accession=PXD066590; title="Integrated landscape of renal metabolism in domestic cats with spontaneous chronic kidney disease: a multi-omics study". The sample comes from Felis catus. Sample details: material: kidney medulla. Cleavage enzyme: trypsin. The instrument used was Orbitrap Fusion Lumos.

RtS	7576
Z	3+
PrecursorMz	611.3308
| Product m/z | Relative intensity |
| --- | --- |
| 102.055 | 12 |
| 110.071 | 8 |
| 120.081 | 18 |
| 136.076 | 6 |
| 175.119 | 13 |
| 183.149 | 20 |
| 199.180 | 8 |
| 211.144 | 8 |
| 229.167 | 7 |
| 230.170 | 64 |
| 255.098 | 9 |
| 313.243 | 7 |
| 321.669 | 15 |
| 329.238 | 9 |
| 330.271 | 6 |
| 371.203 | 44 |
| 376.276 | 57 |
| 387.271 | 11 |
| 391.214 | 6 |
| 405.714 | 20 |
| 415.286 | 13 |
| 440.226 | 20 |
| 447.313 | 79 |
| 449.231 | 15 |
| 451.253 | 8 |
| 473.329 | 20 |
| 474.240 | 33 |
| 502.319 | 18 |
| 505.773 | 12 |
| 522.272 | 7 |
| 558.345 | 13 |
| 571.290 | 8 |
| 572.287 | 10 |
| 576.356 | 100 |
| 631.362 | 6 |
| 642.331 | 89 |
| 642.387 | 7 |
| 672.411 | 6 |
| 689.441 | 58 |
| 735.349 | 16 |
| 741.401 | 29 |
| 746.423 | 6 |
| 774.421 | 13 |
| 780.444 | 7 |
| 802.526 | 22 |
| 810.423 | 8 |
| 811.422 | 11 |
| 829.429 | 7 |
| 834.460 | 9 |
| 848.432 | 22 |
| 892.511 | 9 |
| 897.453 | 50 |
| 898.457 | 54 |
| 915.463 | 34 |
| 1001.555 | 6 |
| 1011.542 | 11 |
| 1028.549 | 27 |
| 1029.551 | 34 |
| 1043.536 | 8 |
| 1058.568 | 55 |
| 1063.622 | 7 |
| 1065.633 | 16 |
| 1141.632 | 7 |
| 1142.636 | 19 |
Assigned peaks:
imm E	102.055
imm F	120.081
imm Y	136.076
y1	175.119
whole tag	230.170
b2-H2O	255.098
y4	572.287
y5	735.349
a5	746.423
b5	774.421
y11++	780.444
b12++	829.429
y6	848.432
y8	1058.568
Sequences that fit:
- [+42.0106]-TESGK[+229.1629]PILYSYFR, probable, 90%
PTMs: acetylation on the N-terminus and a TMT 6/10/11-plex tag on K5
Explained intensity: 19%
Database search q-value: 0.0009
Protein's organism: Felis catus
Neutral mass: 1830.971 Da